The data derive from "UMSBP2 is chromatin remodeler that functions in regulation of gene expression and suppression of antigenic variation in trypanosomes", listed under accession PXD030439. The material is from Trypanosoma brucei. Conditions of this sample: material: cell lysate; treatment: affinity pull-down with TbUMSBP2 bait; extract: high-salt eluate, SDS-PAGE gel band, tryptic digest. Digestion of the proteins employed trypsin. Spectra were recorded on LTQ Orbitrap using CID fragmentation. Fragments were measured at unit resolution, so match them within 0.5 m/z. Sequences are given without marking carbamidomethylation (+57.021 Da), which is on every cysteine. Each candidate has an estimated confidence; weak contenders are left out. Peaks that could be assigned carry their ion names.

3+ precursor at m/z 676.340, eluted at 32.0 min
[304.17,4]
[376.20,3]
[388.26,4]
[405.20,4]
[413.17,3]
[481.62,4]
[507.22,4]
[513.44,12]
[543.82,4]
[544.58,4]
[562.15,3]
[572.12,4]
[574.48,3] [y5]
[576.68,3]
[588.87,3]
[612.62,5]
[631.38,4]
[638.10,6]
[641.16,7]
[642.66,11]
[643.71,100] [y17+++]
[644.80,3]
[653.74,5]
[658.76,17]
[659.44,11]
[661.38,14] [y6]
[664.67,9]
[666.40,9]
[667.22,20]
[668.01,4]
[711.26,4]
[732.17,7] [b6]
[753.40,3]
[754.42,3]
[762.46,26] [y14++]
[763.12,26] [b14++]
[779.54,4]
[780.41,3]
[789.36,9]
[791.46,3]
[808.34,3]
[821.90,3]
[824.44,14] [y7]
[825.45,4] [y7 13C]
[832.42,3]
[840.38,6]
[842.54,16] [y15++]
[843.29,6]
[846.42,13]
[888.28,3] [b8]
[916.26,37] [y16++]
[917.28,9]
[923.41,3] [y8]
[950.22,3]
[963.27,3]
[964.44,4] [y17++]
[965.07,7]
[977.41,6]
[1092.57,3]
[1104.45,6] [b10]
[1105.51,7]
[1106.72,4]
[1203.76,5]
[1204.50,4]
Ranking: {"VPFCPMVGSEVYSAEVKK": 0.99}
Modifications: only the fixed ones; Molecular formula: C91H143N21O27S2; Share of listed intensity explained: 48%; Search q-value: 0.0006